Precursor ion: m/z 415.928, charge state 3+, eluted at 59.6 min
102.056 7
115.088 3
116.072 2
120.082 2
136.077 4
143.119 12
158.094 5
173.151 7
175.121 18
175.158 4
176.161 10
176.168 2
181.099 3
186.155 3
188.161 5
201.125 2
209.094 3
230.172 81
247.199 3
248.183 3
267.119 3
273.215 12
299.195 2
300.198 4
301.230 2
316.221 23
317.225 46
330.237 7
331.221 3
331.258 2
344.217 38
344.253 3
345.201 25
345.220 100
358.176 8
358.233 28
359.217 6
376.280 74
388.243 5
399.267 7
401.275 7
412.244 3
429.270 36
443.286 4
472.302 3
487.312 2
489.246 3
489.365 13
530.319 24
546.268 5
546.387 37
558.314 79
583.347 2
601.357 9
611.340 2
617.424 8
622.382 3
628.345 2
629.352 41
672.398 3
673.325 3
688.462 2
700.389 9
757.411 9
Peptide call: [TMT6plex]-QAEAAGLK[TMT6plex] (99%)
Formula: C49[13C]8H98N12[15N]2O16; Calculated mass: 1244.7494 Da; Matched intensity: 54%; Bonds covered: 7 of 7; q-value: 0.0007; From protein: Ketol-acid reductoisomerase (NADP(+)) (ilvC, B8FU98); Position in protein: 56-63; Precursor neutral mass: 1244.762 Da; Stretches of unproven order: none
Assignments:
- 102.056: imm E
- 230.172: whole tag
- 330.237: a_1
- 358.233: b_1
- 376.280: y_1
- 401.275: a_2
- 412.244: b_2-NH3
- 429.270: b_2
- 489.365: y_2
- 530.319: a_3
- 546.387: y_3
- 558.314: b_3
- 601.357: a_4
- 611.340: b_4-H2O
- 617.424: y_4
- 629.352: b_4
- 672.398: a_5
- 688.462: y_5
- 700.389: b_5
- 757.411: b_6

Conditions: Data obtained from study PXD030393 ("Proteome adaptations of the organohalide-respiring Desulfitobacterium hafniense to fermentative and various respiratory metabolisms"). This sample is of Desulfitobacterium hafniense DCB-2 origin. Sample details: strain: DCB-2; material: cells; extract: OFF-Gel peptide fraction; fraction: 07. Enzymatic digestion was performed using trypsin. The peptide ions were fragmented by HCD; the mass spectrometer was Orbitrap Fusion Lumos.